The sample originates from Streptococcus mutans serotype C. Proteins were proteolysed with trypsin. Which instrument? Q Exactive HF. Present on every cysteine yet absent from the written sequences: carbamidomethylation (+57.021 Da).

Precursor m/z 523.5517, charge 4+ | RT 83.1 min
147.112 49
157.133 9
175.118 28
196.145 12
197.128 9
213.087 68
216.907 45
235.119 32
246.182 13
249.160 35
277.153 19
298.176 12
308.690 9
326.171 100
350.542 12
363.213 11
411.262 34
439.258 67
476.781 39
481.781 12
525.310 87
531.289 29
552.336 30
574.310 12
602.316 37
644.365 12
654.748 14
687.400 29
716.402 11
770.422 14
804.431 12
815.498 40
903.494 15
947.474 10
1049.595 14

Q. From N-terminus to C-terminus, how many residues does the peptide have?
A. The peptide has 18 residues.

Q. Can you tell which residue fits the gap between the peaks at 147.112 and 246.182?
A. Taking the difference yields 99.070, in agreement with valine (V), residue mass 99.068.

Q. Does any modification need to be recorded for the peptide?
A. Negative.

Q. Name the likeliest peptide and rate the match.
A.
1) IPDIIYIVDPHKEQIAVK - 0.99

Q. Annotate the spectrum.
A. 326.171: b3, 525.310: y9^2, 213.087: internal PD, 439.258: b4, 147.112: y1, 815.498: y7, 476.781: y8^2, 602.316: internal PDIIY, 249.160: internal IY-28, 411.262: a4, 235.119: internal PH, 552.336: b5, 687.400: y6, 277.153: internal IY, 1049.595: y9, 770.422: y13^2, 246.182: y2, 350.542: y9^3, 574.310: y10-17^2, 298.176: a3, 363.213: internal PHK